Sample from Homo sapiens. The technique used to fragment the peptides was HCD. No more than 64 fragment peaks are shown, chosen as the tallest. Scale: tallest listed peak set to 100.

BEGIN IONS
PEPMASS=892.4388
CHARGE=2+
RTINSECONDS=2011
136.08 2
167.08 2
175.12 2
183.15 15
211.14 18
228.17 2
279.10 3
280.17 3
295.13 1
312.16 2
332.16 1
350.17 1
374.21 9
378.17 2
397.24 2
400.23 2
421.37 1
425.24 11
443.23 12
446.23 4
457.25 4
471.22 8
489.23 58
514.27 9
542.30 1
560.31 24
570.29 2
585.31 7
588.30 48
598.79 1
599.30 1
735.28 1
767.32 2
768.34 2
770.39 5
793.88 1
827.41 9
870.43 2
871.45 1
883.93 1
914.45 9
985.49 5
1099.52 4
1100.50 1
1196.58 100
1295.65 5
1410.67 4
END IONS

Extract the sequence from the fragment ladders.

With m/z 892.4388 and charge 2+, the precursor has a neutral mass of 1782.863 Da.

y fragments, read from the C-terminus, starting with one water and one proton (19.018):
y1 175.12: +156.10 = R
y3 400.23: +225.11 = perhaps P + Q (order unknown)
y4 457.25: +57.02 = G
y5 514.27: +57.02 = G
y6 585.31: +71.04 = A
y8 770.39: +185.08 = perhaps A + N, or G + Q (order unknown)
y9 827.41: +57.02 = G
y10 914.45: +87.04 = S
y11 985.49: +71.04 = A
y12 1099.52: +114.03 = N
y13 1196.58: +97.06 = P
y14 1295.65: +99.07 = V
y15 1410.67: +115.02 = D
Taking the last y ion from MH+ leaves 373.20 = a gap (residues unknown)

b series, N-terminal residue first, counted from a proton (1.007):
b2 211.14: +210.13 = perhaps L/I + P (order unknown)
b3 374.21: +163.07 = Y
b4 489.23: +115.02 = D
b5 588.30: +99.07 = V
b? 870.43: +282.13 = a gap (residues unknown)

That gives (210.13 Da)YDVPNASG(185.08 Da)AGG(225.11 Da)R; these steps do not settle the rest.

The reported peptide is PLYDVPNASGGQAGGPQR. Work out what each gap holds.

Gap 210.13 -> PL (210.137)
Gap 185.08 -> GQ (185.080)
Gap 225.11 -> PQ (225.111)
Whole peptide: calculated 1782.865 Da, measured 1782.863.

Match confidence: 99%
Explained peaks:
  136.08 Y immonium
  175.12 y1+
  183.15 a2+
  211.14 b2+
  279.10 internal-YD
  312.16 internal-DVP
  374.21 b3+
  378.17 internal-YDV
  400.23 y3+
  457.25 y4+
  471.22 b4-H2O+
  489.23 b4+
  514.27 y5+
  560.31 a5+
  570.29 b5-H2O+
  585.31 y6+
  588.30 b5+
  598.79 y13++
  599.30 y13++ isotope
  770.39 y8+
  827.41 y9+
  870.43 b8+
  883.93 parent-NH3++
  914.45 y10+
  985.49 y11+
  1099.52 y12+
  1196.58 y13+
  1295.65 y14+
  1410.67 y15+